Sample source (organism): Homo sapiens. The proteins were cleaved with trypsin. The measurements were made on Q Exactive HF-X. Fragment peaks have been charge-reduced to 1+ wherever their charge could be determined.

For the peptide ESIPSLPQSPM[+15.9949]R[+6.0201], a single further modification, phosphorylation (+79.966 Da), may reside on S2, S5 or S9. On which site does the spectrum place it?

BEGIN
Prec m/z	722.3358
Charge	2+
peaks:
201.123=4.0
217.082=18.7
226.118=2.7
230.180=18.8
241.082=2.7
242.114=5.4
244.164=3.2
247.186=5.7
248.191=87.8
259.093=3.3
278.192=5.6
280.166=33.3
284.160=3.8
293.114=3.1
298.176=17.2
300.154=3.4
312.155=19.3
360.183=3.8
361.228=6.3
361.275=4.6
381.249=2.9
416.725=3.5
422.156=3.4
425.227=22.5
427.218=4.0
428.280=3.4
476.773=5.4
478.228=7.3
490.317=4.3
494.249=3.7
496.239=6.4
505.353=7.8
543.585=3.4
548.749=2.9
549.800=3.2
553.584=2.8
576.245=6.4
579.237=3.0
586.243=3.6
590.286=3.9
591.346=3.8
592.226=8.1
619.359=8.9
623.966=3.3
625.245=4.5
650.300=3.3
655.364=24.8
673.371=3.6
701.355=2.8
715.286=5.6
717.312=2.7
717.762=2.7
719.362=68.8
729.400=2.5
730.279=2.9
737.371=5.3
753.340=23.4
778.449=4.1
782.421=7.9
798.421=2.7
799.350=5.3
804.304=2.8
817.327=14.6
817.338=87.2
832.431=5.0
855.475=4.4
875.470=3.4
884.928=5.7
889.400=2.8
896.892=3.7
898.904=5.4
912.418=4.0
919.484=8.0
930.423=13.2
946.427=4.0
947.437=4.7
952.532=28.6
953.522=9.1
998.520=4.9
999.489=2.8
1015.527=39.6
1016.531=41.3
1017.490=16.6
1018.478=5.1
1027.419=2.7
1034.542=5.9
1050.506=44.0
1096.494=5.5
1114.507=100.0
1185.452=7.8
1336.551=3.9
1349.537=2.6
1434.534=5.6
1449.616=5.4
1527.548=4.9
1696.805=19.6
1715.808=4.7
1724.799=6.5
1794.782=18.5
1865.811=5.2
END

The modification is on S9: ESIPSLPQS[+79.9663]PM[+15.9949]R[+6.0201]. Evidence: y4 at 592.226, y6 at 817.338 and y7 at 930.423. Fits S9. Does not fit S5. ion(s): b2 at 217.082, y6 at 817.338 and y9 at 1114.507 | fits: S9 | does not fit: S2.

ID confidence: very strong
Peak identities: b2 at 217.082 | int(SIP-H2O) at 280.166 | int(SIP) at 298.176 | b3-H2O at 312.155 | y6-H3PO4++ at 360.183 | y3-CH4SO at 361.228 | y7-H3PO4++ at 416.725 | y3 at 425.227 | b4 at 427.218 | y4-H3PO4 at 494.249 | b5-H2O at 496.239 | y9-H2O++ at 548.749 | y4 at 592.226 | y6-H3PO4 at 719.362 | y6-CH4SO at 753.340 | y6 at 817.338 | y7-H2O at 912.418 | y8-H3PO4 at 919.484 | y7 at 930.423 | y9-H3PO4 at 1016.531 | y9-CH4SO at 1050.506 | y9-H2O at 1096.494 | y9 at 1114.507